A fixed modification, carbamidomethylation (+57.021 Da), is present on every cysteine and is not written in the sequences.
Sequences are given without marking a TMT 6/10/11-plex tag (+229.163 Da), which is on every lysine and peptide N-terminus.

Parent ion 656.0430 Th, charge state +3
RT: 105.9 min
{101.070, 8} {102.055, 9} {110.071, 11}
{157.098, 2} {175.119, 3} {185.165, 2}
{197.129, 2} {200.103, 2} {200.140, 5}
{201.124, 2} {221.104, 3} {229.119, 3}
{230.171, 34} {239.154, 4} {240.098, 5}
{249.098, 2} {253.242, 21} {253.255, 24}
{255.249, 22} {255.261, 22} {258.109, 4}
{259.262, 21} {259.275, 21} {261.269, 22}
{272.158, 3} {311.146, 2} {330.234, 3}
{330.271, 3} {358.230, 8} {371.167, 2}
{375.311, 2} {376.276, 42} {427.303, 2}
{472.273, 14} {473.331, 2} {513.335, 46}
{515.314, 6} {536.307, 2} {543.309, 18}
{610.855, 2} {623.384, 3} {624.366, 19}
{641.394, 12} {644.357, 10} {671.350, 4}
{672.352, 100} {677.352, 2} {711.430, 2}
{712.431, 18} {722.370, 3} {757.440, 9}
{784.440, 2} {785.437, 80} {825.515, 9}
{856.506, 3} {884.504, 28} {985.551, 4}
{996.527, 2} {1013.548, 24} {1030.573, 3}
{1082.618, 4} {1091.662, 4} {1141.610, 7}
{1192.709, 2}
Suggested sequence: QNAELVEQLAQHK - 0.99
Modified residues: only the fixed ones | Monoisotopic mass: 1965.1049 Da | Precursor mass error: +1.1 ppm | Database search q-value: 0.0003 | From protein: NAD(P) transhydrogenase, mitochondrial (MGAL_10B079845, A0A8B6HSX3) | Observed mass: 1965.107 Da | Stretches of unproven order: none
Annotated peaks:
376.276  y_1
513.335  y_2
641.394  y_3
712.431  y_4
825.515  y_5
1082.618  y_7
358.230  b_1
472.273  b_2
543.309  b_3
672.352  b_4
785.437  b_5
884.504  b_6
1013.548  b_7
1141.610  b_8
623.384  y_3-H2O
624.366  y_3-NH3
996.527  b_7-NH3
330.234  a_1
515.314  a_3
644.357  a_4
757.440  a_5
856.506  a_6
985.551  a_7
200.103  int. AQ
201.124  int. VE-CO
229.119  int. VE
240.098  int. EQ-H2O
258.109  int. EQ
101.070  imm(Q)
102.055  imm(E)
110.071  imm(H)
230.171  cleaved tag

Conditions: Biological source: Mytilus galloprovincialis. Proteins were digested with trypsin. Mass spectrometer used: LTQ Orbitrap Elite.